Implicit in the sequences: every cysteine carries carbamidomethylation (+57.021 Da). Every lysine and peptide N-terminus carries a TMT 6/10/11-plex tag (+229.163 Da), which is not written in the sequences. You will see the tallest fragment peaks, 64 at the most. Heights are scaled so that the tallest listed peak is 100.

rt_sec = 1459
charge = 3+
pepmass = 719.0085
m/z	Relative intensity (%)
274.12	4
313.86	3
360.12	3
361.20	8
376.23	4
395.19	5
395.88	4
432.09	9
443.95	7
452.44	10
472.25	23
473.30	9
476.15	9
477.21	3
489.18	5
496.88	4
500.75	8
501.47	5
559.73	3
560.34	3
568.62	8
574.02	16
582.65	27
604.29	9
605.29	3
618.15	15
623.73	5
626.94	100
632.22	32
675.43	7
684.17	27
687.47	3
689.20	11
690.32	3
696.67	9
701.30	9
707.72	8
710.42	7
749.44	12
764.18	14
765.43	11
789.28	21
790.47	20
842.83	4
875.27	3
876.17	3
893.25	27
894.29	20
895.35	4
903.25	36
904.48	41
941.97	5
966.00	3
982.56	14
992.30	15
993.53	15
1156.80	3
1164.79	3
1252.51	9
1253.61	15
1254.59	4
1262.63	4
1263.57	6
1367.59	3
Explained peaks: 274.12 (y2), 361.20 (y3), 472.25 (b3), 473.30 (b3 isotope), 476.15 (y4), 477.21 (y4 isotope), 496.88 (y8++), 500.75 (b8++), 582.65 (b9++), 604.29 (y5), 605.29 (y5 isotope), 618.15 (y10-NH3++ or y10-H2O++), 626.94 (y10++), 632.22 (b10++), 684.17 (y11++), 696.67 (b11++), 764.18 (y6), 789.28 (b6), 893.25 (y7), 903.25 (b7), 992.30 (y8), 1252.51 (y10), 1262.63 (b10)
Peptide call: AGNPGYNPYVECQDSVR
Estimated probability: 99%
Modified residues: only the fixed ones
Molecular formula: C89[13C]4H140N25[15N]O31S
Theoretical neutral mass: 2154.0003 Da
Mass error: +1.6 ppm
Explained intensity: 56%
Protein: Lipolysis-stimulated lipoprotein receptor (LSR, Q86X29)
Location: 155-171
Species: Homo sapiens
Precursor neutral mass: 2154.004 Da
Cleavage: one end was not made by the enzyme
Order taken from the database: A1-N3, P4-Y6, V16-R17

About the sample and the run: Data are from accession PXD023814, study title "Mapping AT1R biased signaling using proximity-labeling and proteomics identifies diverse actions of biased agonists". Biological source: Homo sapiens. Conditions of this sample: material: cells (streptavidin-enriched proximity-labeled proteins); genotype: doxycycline-inducible AT1R-APEX overexpression; extract: biotin-streptavidin enrichment; method: TMT multiplexed labeling, Orbitrap. Protease for the digest: trypsin. The technique used to fragment the peptides was CID. Fragments were measured at unit resolution, so match them within 0.5 m/z.